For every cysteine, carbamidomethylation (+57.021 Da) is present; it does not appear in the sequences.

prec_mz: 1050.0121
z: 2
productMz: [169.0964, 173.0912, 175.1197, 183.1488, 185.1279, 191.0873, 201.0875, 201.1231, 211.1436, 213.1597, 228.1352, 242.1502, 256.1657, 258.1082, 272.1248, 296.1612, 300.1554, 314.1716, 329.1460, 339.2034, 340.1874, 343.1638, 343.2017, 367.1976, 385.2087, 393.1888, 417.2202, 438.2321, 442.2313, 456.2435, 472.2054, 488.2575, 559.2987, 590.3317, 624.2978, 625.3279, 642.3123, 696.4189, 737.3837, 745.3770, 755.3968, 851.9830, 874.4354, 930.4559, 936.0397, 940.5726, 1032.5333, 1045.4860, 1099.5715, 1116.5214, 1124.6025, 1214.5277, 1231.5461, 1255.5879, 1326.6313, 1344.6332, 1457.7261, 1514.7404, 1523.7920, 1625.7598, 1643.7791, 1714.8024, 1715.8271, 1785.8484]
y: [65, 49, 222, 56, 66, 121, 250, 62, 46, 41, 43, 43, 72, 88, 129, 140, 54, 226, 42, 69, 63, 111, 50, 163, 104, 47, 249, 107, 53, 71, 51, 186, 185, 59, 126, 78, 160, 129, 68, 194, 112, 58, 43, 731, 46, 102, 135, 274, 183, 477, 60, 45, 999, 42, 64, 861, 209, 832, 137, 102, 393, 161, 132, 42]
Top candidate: EALAAEGLIDADGQWAAGNAR [very strong]
Modifications: none
Elemental formula: C89H139N27O32
Mass error: +0.8 ppm
Cleavages seen: 16 of 20
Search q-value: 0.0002
Protein's organism: Streptomyces rimosus
Residues whose order the peaks leave open: E1-A2, G13-Q14, G18-A20
Assigned peaks: 175.1197 -> y1 | 417.2202 -> y4 | 488.2575 -> y5 | 559.2987 -> y6 | 745.3770 -> y7 | 930.4559 -> y9 | 1045.4860 -> y10 | 1116.5214 -> y11 | 1231.5461 -> y12 | 1344.6332 -> y13 | 1457.7261 -> y14 | 1514.7404 -> y15 | 1643.7791 -> y16 | 1714.8024 -> y17 | 1785.8484 -> y18 | 201.0875 -> b2 | 314.1716 -> b3 | 385.2087 -> b4 | 456.2435 -> b5 | 642.3123 -> b7 | 755.3968 -> b8 | 1214.5277 -> y12-NH3 | 1326.6313 -> y13-H2O | 1625.7598 -> y16-H2O | 296.1612 -> b3-H2O | 367.1976 -> b4-H2O | 438.2321 -> b5-H2O | 624.2978 -> b7-H2O | 737.3837 -> b8-H2O | 173.0912 -> a2 | 185.1279 -> int. AL | 256.1657 -> int. ALA | 258.1082 -> int. AEG | 272.1248 -> int. AAE | 300.1554 -> int. EGL | 329.1460 -> int. AAEG

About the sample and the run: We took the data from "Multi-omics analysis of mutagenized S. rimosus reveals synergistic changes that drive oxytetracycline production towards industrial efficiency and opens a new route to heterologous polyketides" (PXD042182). The sample under study is from Streptomyces rimosus subsp. rimosus. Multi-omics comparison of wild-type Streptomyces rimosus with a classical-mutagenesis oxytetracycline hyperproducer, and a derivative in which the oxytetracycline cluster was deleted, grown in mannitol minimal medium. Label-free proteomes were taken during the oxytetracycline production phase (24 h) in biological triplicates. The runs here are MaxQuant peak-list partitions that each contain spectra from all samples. Protease: trypsin. Instrument used: Q Exactive HF. The software merged each recognised isotope cluster into one peak at charge 1.